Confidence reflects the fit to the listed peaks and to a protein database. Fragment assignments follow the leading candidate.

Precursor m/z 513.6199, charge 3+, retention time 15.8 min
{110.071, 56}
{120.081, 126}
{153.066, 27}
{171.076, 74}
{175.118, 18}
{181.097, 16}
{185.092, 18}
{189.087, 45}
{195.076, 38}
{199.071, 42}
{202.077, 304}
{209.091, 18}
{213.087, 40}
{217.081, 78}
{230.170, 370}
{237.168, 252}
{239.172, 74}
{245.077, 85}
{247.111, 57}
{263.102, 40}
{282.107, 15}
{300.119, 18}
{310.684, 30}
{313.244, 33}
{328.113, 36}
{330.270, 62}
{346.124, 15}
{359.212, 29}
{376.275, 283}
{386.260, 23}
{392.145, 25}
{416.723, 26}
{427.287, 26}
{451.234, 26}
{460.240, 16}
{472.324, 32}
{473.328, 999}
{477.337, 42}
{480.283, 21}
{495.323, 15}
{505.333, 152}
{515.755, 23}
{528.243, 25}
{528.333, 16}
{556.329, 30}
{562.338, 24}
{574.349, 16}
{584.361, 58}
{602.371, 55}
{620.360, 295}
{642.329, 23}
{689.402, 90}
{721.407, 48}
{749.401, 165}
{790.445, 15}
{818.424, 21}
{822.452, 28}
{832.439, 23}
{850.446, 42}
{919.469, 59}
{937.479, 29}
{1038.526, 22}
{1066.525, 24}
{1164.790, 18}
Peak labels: y1 +K(tmt) 376.275; y2 +P 473.328; y2^2 237.168; y3 +E 602.371; y4 +S 689.402; y5 +T 790.445; b2 +K(tmt)F 505.333; b3 +D 620.360; b3^2 310.684; b4 +E 749.401; b5 +T 850.446; b6 +S 937.479; b7 +E 1066.525; y3-18 584.361; b5-18 832.439; b5-18^2 416.723; b6-18 919.469; b6-18^2 460.240; a1 330.270; a2 477.337; a4 721.407; a5 822.452; a7 1038.526; int(TS-18) 171.076; int(TS) 189.087; int(SE-18) 199.071; int(SE) 217.081; int(DE) 245.077; int(FD) 263.102; int(DET-18) 328.113; int(DET) 346.124; int(FDE) 392.145; imm F 120.081; whole tag 230.170
Hits:
1) K(tmt)FDETSEPK(tmt), 90%
Modified residues: a TMT 6/10/11-plex tag on K1 and a TMT 6/10/11-plex tag on K9 | Error: -1.0 ppm | Cleavages seen: 7 of 8 | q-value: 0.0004 | Residues whose order the peaks leave open: K1-F2

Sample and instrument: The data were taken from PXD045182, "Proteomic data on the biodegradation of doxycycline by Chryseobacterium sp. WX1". The sample comes from Chryseobacterium sp. P567. Protease: trypsin. Instrument: Orbitrap Exploris 480, HCD.